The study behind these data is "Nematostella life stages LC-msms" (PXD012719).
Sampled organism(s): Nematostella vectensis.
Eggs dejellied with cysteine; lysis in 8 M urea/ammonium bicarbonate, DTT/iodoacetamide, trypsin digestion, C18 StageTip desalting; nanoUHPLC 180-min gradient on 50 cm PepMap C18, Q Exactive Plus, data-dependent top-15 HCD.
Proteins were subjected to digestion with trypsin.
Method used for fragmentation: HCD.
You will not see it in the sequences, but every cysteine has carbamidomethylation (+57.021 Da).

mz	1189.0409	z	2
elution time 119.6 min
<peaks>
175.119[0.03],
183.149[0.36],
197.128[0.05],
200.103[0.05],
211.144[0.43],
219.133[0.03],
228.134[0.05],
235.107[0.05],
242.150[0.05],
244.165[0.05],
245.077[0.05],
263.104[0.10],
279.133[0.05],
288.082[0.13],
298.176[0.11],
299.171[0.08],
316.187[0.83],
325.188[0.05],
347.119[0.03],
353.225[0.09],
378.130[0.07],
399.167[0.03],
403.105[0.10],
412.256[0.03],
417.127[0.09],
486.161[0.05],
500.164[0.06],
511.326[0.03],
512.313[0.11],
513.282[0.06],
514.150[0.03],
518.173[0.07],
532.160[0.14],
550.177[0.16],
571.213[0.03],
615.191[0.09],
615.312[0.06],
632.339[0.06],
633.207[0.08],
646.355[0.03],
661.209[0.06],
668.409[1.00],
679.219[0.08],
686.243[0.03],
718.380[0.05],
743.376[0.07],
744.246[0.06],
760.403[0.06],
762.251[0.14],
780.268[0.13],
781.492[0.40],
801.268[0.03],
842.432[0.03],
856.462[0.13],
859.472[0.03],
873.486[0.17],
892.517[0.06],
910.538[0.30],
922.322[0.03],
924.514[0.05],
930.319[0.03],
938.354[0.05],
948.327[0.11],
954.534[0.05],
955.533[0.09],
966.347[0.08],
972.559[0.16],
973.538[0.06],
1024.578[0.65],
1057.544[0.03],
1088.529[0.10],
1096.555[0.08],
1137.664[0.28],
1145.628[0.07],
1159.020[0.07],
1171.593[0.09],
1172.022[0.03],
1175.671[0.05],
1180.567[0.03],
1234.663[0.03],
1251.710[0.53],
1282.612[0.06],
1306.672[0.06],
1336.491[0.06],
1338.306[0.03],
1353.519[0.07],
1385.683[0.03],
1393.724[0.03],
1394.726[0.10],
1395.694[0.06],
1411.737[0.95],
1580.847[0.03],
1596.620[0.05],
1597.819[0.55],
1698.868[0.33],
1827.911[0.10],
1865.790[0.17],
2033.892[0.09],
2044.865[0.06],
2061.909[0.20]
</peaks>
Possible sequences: {"FDDGDETWCNLNEIRPVPLS": "very strong"}
Modifications: only the fixed ones | Formula: C103H153N27O36S | Theoretical neutral mass: 2376.0692 Da | Intensity explained: 75% | Protein match: Tudor domain-containing protein (NEMVEDRAFT_v1g248415, A7T0X8) | Protein positions: 271-290 | Precursor neutral mass: 2376.067 Da | Specificity: one end was not made by the enzyme
Fragment matches: 219.133 (y_2 +LS), 316.187 (y_3 +P), 512.313 (y_5 +PV), 668.409 (y_6 +R), 781.492 (y_7 +I), 910.538 (y_8 +E), 1024.578 (y_9 +N), 1137.664 (y_10 +L), 1251.710 (y_11 +N), 1411.737 (y_12 +C), 1597.819 (y_13 +W), 1698.868 (y_14 +T), 1827.911 (y_15 +E), 263.104 (b_2 +FD), 378.130 (b_3 +D), 550.177 (b_5 +GD), 679.219 (b_6 +E), 780.268 (b_7 +T), 966.347 (b_8 +W), 1353.519 (b_11 +CNL), 1865.790 (b_15), 2061.909 (b_17 +PV), 298.176 (y_3-H2O), 892.517 (y_8-H2O), 1234.663 (y_11-NH3), 1393.724 (y_12-H2O), 1394.726 (y_12-NH3), 532.160 (b_5-H2O), 661.209 (b_6-H2O), 762.251 (b_7-H2O), 948.327 (b_8-H2O), 1336.491 (b_11-NH3), 2044.865 (b_17-NH3), 235.107 (a_2), 938.354 (a_8), 2033.892 (a_17), 183.149 (internal-PL-CO), 197.128 (internal-PV), 211.144 (internal-PL), 228.134 (internal-NL), 245.077 (internal-DE), 288.082 (internal-DDG), 347.119 (internal-WC), 417.127 (internal-DGDE), 513.282 (internal-NEIR)